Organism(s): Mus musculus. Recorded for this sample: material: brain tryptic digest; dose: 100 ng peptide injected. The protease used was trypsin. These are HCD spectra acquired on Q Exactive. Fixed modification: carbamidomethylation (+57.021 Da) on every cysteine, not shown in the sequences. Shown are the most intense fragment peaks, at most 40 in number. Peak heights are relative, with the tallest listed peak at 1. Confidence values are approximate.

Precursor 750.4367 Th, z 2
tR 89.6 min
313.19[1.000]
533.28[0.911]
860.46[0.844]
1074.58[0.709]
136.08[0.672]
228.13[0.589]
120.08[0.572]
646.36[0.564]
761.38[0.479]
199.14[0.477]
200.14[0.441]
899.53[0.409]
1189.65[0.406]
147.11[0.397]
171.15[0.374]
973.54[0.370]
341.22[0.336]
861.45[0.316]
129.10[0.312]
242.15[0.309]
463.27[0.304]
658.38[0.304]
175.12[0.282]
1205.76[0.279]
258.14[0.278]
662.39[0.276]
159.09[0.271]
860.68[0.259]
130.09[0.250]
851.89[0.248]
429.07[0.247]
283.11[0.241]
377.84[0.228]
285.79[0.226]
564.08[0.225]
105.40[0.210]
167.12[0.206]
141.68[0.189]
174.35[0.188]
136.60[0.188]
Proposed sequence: VVNLTLVDLPGMTK (0.99)
Calculated mass: 1498.8429 Da; Bonds covered: 9 of 13; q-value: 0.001; Protein: Dynamin-1-like protein (Dnm1l, Q8K1M6); Location: 139-152; Termini: one end was not made by the enzyme
Marked peaks:
313.19[1.000] <b3>
533.28[0.911] <y5>
860.46[0.844] <y8>
1074.58[0.709] <y10>
136.08[0.672] <unknown>
228.13[0.589] <internal-NL>
120.08[0.572] <unknown>
646.36[0.564] <y6>
761.38[0.479] <y7>
199.14[0.477] <b2>
200.14[0.441] <internal-NL-CO>
899.53[0.409] <unknown>
1189.65[0.406] <unknown>
147.11[0.397] <y1>
171.15[0.374] <a2>
973.54[0.370] <y9>
341.22[0.336] <unknown>
861.45[0.316] <unknown>
129.10[0.312] <y1-H2O>
242.15[0.309] <unknown>
463.27[0.304] <unknown>
658.38[0.304] <unknown>
175.12[0.282] <unknown>
1205.76[0.279] <unknown>
258.14[0.278] <unknown>
662.39[0.276] <unknown>
159.09[0.271] <unknown>
860.68[0.259] <unknown>
130.09[0.250] <y1-NH3>
851.89[0.248] <unknown>
429.07[0.247] <unknown>
283.11[0.241] <unknown>
377.84[0.228] <unknown>
285.79[0.226] <unknown>
564.08[0.225] <unknown>
105.40[0.210] <unknown>
167.12[0.206] <unknown>
141.68[0.189] <unknown>
174.35[0.188] <unknown>
136.60[0.188] <unknown>